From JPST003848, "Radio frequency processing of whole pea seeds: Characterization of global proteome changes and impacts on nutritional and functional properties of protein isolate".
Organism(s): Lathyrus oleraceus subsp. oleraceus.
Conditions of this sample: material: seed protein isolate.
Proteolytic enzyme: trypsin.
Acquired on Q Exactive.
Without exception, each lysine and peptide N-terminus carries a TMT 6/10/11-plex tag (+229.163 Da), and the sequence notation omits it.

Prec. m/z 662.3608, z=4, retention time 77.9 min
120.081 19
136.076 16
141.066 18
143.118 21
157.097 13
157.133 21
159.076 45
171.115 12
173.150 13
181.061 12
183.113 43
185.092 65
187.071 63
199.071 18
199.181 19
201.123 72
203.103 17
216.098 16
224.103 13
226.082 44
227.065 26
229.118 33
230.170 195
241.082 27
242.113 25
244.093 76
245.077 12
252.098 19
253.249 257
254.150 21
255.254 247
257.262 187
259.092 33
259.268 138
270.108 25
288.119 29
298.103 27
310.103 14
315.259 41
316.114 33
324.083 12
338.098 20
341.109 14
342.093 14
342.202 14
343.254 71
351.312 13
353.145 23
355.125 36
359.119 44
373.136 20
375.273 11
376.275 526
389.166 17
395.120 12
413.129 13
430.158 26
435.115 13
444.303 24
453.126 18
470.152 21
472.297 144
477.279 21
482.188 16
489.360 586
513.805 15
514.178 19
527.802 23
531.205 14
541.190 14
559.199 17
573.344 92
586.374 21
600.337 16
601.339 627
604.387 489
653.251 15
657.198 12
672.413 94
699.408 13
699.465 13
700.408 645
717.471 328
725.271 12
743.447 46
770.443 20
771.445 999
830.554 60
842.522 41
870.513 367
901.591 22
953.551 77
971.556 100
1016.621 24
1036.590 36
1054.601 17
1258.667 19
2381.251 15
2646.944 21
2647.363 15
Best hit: LEEVAVTTGEENEDAILDLK
Est. probability: 99%
Could also be: none
Formula: C109[13C]8H194N24[15N]2O42; Cleavages seen: 15 of 19; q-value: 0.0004; Measured neutral mass: 2645.414 Da
Peak labels: 376.275 y1 | 489.360 y2 | 604.387 y3 | 717.471 y4 | 830.554 y5 | 901.591 y6 | 1016.621 y7 | 343.254 b1 | 472.297 b2 | 601.339 b3 | 700.408 b4 | 771.445 b5 | 870.513 b6 | 971.556 b7 | 1258.667 b10 | 586.374 y3-18 | 699.465 y4-18 | 953.551 b7-18 | 1054.601 b8-18 | 315.259 a1 | 444.303 a2 | 672.413 a4 | 743.447 a5 | 842.522 a6 | 141.066 int TG-18 | 143.118 int VA-28 | 159.076 int TG | 171.115 int VA | 183.113 int VT-18 | 185.092 int TT-18 | 187.071 int GE | 201.123 int VT | 203.103 int TT | 216.098 int EN-28 | 226.082 int EN-18 | 227.065 int ED-18 | 229.118 int EV | 241.082 int EE-18 | 244.093 int EN | 245.077 int ED | 259.092 int EE | 270.108 int TGE-18 | 288.119 int TGE | 298.103 int GEE-18 | 316.114 int GEE | 341.109 int NED-18 | 342.202 int ILD | 355.125 int EEN-18 | 359.119 int NED | 373.136 int EEN | 389.166 int TTGE | 430.158 int GEEN | 230.170 intact tag